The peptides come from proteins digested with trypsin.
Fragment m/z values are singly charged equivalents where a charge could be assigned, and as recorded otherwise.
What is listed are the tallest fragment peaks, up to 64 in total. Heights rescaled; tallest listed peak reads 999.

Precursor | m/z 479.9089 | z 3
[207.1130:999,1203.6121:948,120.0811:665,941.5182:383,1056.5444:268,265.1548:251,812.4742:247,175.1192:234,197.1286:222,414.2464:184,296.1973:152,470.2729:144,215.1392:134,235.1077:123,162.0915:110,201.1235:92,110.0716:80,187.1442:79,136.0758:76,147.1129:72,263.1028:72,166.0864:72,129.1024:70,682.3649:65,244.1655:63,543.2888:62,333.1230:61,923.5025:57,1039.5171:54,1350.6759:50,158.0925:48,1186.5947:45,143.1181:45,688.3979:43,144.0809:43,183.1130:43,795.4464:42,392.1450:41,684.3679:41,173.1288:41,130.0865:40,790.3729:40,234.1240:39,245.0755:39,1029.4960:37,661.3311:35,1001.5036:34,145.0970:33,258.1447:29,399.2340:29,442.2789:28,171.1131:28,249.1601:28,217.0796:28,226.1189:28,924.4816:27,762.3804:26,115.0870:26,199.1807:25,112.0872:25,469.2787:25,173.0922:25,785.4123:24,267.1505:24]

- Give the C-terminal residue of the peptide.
  Arginine [R].

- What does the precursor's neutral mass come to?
  A neutral mass of 1436.705 Da follows from (m/z − 1.00728) × 3.

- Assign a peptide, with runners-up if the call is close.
  SFFDELREPAAR - 99%

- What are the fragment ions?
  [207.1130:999 a2,1203.6121:948 y10,120.0811:665 F immonium,941.5182:383 y8,1056.5444:268 y9,265.1548:251 ?,812.4742:247 y7,175.1192:234 y1,197.1286:222 ?,414.2464:184 y4,296.1973:152 ?,470.2729:144 ?,215.1392:134 ?,235.1077:123 b2,162.0915:110 ?,201.1235:92 ?,110.0716:80 ?,187.1442:79 ?,136.0758:76 ?,147.1129:72 ?,263.1028:72 FD internal,166.0864:72 ?,129.1024:70 ?,682.3649:65 y6-NH3,244.1655:63 ?,543.2888:62 y5,333.1230:61 ?,923.5025:57 y8-H2O,1039.5171:54 y9-NH3,1350.6759:50 y11,158.0925:48 y1-NH3,1186.5947:45 y10-NH3,143.1181:45 ?,688.3979:43 ?,144.0809:43 ?,183.1130:43 ?,795.4464:42 y7-NH3,392.1450:41 FDE internal,684.3679:41 ?,173.1288:41 ?,130.0865:40 ?,790.3729:40 ?,234.1240:39 ?,245.0755:39 DE internal,1029.4960:37 ?,661.3311:35 ?,1001.5036:34 ?,145.0970:33 ?,258.1447:29 ?,399.2340:29 ELR internal,442.2789:28 ?,171.1131:28 ?,249.1601:28 ?,217.0796:28 ?,226.1189:28 ?,924.4816:27 y8-NH3,762.3804:26 ?,115.0870:26 ?,199.1807:25 ?,112.0872:25 R-NH3 immonium,469.2787:25 ?,173.0922:25 ?,785.4123:24 ?,267.1505:24 ?]

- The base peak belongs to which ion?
  That peak, m/z 207.1130, is a2: the first 2 residues (SF), charge 1+, minus CO.

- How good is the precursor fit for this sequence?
  Calc. m/z 479.9089, error 0.0 ppm.

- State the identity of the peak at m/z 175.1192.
  m/z: 175.1192 | Ion: y1 | Description: the last residue (R), charge 1+